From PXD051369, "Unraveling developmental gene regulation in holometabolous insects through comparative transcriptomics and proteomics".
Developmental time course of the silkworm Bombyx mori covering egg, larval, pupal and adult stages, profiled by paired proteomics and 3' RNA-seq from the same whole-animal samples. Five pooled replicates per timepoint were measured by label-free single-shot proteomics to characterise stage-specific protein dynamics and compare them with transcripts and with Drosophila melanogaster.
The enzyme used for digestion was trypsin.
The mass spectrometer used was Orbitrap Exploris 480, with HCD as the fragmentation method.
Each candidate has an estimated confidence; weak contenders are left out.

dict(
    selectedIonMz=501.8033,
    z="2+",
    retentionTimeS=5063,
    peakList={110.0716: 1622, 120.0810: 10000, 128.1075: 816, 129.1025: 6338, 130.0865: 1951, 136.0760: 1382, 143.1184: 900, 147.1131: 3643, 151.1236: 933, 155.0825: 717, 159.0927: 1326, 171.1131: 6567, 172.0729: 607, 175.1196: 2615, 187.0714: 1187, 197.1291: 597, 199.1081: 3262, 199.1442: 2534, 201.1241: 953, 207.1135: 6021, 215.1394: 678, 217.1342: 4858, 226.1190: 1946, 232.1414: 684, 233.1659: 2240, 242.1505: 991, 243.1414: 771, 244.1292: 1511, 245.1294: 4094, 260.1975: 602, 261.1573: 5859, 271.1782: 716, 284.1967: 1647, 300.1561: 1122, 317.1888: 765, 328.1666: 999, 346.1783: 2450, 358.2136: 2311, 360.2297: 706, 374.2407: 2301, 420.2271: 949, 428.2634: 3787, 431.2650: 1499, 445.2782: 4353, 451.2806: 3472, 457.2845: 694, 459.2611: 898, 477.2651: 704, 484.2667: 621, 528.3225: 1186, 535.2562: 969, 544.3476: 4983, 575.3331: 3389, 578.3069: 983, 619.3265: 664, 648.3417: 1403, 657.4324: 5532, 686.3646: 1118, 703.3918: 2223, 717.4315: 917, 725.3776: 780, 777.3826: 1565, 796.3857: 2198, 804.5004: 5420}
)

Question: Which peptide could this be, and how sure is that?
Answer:
#1 TPFLVALNK 99%

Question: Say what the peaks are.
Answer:
imm. F: 120.0810
y1-H2O: 129.1025
y1-NH3: 130.0865
y1: 147.1131
a2: 171.1131
b2: 199.1081
int(PF-CO): 217.1342
y2-NH3: 244.1292
int(PF): 245.1294
y2: 261.1573
int(LVA): 284.1967
b3-H2O: 328.1666
b3: 346.1783
int(PFL): 358.2136
int(FLV): 360.2297
y3: 374.2407
a4: 431.2650
y4: 445.2782
y8++: 451.2806
int(PFLV): 457.2845
b4: 459.2611
int(PFLVA): 528.3225
y5: 544.3476
y6: 657.4324
y7: 804.5004